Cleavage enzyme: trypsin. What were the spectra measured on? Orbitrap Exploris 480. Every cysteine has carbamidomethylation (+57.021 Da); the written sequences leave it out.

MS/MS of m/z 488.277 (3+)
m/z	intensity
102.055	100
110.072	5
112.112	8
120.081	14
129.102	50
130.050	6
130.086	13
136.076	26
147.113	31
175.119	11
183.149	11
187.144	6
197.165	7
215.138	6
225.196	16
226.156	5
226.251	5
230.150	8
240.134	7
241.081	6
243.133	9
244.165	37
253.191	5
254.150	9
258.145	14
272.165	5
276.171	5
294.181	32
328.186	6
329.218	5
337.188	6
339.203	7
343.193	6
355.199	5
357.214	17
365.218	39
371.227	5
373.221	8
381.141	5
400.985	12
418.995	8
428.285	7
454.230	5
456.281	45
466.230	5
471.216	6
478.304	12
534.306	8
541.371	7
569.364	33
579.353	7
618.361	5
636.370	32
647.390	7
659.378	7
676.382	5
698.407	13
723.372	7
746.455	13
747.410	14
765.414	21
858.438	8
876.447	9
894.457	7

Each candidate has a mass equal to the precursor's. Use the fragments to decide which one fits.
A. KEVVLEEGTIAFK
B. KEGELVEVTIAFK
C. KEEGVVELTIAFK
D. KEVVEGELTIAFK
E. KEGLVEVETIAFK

A fits best.

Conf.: near certain
Peak labels: 102.06 [immonium E], 120.08 [immonium F], 129.10 [y1-H2O], 130.09 [y1-NH3], 147.11 [y1], 187.14 [int TI-CO], 215.14 [int TI], 230.15 [a2], 240.13 [b2-H2O], 243.13 [int LE], 258.15 [b2], 276.17 [y2-H2O], 294.18 [y2], 328.19 [int EVV], 329.22 [a3], 339.20 [b3-H2O], 357.21 [b3], 365.22 [y3], 428.29 [a4], 456.28 [b4], 478.30 [y4], 541.37 [a5], 569.36 [b5], 579.35 [y5], 618.36 [y6-H2O], 636.37 [y6], 698.41 [b6], 747.41 [y7-H2O], 765.41 [y7], 876.45 [y8-H2O], 894.46 [y8]